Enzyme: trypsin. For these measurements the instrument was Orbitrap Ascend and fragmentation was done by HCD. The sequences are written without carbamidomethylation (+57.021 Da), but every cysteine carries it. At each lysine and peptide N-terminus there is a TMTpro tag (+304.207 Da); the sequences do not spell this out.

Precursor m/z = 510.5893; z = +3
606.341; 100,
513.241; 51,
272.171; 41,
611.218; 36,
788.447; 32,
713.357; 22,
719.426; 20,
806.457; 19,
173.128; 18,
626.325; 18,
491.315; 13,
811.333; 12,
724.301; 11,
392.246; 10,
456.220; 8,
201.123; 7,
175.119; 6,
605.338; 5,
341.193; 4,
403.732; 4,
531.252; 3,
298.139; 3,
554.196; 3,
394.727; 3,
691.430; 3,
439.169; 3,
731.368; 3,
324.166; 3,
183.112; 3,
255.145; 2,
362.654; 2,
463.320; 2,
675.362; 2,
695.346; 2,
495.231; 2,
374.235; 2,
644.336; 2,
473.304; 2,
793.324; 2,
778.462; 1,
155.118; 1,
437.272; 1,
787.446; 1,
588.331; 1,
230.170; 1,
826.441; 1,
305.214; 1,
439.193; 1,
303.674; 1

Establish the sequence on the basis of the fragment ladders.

A precursor at m/z 510.5893 with charge 3+ means a neutral mass of 1528.746 Da.

The y-ion series, read from the C-terminus, with a start of 19.018 (water plus a proton):
y1 175.119: +156.101 = R
y2 272.171: +97.052 = P
y3 439.169: +166.998 = S(+79.97)
y4 554.196: +115.027 = D
y5 611.218: +57.022 = G
y6 724.301: +113.083 = L/I
y7 811.333: +87.032 = S
MH+ minus the last y ion: 718.42 = residues left unassigned

The b series goes from the N-terminus, and its starting value is a proton (1.007):
b1 392.246: +391.239 = S with the terminal +304.21
b2 491.315: +99.069 = V
b3 606.341: +115.026 = D
b4 719.426: +113.085 = L/I
b5 806.457: +87.031 = S

We match the spectrum to SVDISLGDS[Phospho]PR, calculated mass 1528.746 Da. Caveat: nothing in these steps tells L from I.

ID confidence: very strong
Matched peaks: {"internal IS-CO": 173.13, "y1": 175.12, "internal IS-H2O": 183.11, "internal IS": 201.12, "y2-NH3": 255.15, "y2": 272.17, "whole tag": 305.21, "y3-H3PO4": 341.19, "y6++": 362.65, "b1": 392.25, "y3": 439.17, "y4-H3PO4": 456.22, "a2": 463.32, "b2-H2O": 473.30, "b2": 491.32, "y5-H3PO4": 513.24, "y4": 554.20, "b3-H2O": 588.33, "b3": 606.34, "y5": 611.22, "y6-H3PO4": 626.33, "a4": 691.43, "y7-H3PO4": 713.36, "b4": 719.43, "y6": 724.30, "a5": 778.46, "b5-H2O": 788.45, "y7-H2O": 793.32, "b5": 806.46, "y7": 811.33, "y8-H3PO4": 826.44}